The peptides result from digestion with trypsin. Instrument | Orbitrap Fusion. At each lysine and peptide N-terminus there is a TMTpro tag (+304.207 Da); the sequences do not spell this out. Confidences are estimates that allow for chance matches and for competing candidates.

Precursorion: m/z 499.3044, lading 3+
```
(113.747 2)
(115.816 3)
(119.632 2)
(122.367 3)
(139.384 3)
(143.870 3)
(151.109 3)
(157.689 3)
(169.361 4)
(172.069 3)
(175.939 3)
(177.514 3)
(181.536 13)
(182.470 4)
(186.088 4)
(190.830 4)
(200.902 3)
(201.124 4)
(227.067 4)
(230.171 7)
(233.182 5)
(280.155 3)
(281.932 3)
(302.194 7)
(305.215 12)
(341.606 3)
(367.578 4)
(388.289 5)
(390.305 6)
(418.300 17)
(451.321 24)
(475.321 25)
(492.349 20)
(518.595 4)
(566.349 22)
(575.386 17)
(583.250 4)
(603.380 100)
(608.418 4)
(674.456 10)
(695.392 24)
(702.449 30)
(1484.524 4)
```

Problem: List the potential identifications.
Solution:
- LGQVVEDK (99%)

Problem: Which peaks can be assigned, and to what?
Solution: 603.380 b3; 702.449 b4; 475.321 b2; 695.392 y3; 451.321 y1; 566.349 y2; 418.300 b1; 575.386 a3; 305.215 whole tag; 674.456 a4; 390.305 a1; 186.088 internal GQ

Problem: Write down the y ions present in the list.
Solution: y1, y2 and y3.

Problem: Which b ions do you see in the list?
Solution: b1, b2, b3 and b4.